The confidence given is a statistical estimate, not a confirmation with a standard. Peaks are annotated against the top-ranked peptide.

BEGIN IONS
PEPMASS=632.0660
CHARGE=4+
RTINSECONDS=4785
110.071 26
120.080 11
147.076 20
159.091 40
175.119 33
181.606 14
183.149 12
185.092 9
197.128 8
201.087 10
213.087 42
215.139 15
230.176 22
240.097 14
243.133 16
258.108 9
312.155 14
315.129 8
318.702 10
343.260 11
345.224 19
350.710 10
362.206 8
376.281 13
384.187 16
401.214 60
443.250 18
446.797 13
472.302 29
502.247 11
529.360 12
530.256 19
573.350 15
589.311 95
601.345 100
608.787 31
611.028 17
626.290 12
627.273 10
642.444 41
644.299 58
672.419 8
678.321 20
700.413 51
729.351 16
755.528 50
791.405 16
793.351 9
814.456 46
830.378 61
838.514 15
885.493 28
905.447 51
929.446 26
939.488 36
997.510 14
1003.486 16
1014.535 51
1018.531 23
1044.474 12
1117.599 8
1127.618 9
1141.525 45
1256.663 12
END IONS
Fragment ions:
y1 175.12
y3 401.21
y4 530.26
y5 644.30
y6 830.38
y7 929.45
y8 1044.47
y9 1141.53
b1 343.26
b2 472.30
b3 601.35
b4 700.41
b5 814.46
b6 885.49
b7 1014.54
b8 1127.62
b9 1256.66
y3-NH3 384.19
y5-H2O 626.29
y5-NH3 627.27
b7-NH3 997.51
a3 573.35
a4 672.42
int(PD-CO) 185.09
int(AE) 201.09
int(PD) 213.09
int(EL-CO) 215.14
int(EQ-H2O) 240.10
int(EL) 243.13
int(EQ) 258.11
int(PDV) 312.16
int(NAE) 315.13
W immonium 159.09
Proposed peptide: (+229.16)-LEEVNAELEQPDVWNEPER - very strong
Chemical formula: C107[13C]4H170N27[15N]O39
Calculated mass: 2524.2285 Da
Matched intensity: 57%
Source protein: Peptide chain release factor 2 (prfB, P66024)
Position in protein: 34-52
Species: Escherichia coli
Observed mass: 2524.235 Da
Residues whose order the peaks leave open: P17-E18

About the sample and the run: The sample was sourced from Escherichia coli. Sample conditions: strain: DH5-alpha; material: cell lysate digest; medium: LB broth. Proteolysis: trypsin. Fragmentation: HCD; instrument: Orbitrap Fusion.